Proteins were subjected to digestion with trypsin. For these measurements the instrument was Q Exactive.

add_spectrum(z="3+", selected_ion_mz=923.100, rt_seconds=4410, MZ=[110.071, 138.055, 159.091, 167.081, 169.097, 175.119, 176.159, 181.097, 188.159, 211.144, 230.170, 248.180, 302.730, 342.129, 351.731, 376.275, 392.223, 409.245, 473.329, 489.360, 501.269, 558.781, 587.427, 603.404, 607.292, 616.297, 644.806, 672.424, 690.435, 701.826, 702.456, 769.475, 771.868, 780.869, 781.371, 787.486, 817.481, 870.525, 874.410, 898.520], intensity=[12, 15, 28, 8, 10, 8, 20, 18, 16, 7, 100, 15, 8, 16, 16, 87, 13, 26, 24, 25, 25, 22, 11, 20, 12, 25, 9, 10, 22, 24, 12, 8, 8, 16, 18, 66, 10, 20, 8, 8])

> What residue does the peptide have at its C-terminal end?
Lysine, K.

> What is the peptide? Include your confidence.
1. [+229.1629]-K[+229.1629]DDS[+79.9663]DDDGGGWIT[+79.9663]PSNIK[+229.1629] - 0.99

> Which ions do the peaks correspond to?
imm W	159.091
tag ion	230.170
b2++	351.731
y1+	376.275
b3++	409.245
y2+	489.360
b5-H3PO4++	501.269
b6-H3PO4++	558.781
b1+	587.427
y3+	603.404
b7-H3PO4++	616.297
b8-H3PO4++	644.806
y4-H2O+	672.424
y4+	690.435
b10-H3PO4++	701.826
b2+	702.456
y5-H2O+	769.475
y5+	787.486
b3+	817.481
y6-H3PO4+	870.525

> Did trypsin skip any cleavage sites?
The chain stayed uncut after K1, which makes 1.

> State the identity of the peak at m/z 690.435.
The ion y4+ gives the peak at m/z 690.435; it corresponds to the last 4 residues (SNIK), charge 1+.

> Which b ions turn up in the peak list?
b1, b2 and b3.